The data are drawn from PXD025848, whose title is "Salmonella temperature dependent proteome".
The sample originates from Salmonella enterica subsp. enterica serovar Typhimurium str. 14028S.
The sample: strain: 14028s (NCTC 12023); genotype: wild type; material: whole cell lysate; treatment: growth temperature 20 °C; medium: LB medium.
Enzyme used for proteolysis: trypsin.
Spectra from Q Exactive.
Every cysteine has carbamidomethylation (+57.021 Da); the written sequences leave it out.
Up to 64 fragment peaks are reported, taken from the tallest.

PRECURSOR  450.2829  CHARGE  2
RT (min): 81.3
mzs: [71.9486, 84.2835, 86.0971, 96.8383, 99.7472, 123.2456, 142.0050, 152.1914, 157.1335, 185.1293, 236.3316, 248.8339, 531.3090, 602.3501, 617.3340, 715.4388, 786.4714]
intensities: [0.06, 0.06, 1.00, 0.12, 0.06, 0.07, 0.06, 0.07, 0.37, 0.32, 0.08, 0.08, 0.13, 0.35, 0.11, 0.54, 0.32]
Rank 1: IAIADGLVK
Assignment confidence: 99%
Mods: none | Elemental formula: C41H74N10O12 | Precursor mass error: +2.8 ppm | Matched intensity: 80% | Bond coverage: 4 of 8 | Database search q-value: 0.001
Marked peaks: 531.31 (y5), 602.35 (y6), 715.44 (y7), 786.47 (y8), 185.13 (b2), 157.13 (a2), 86.10 (L/I immonium)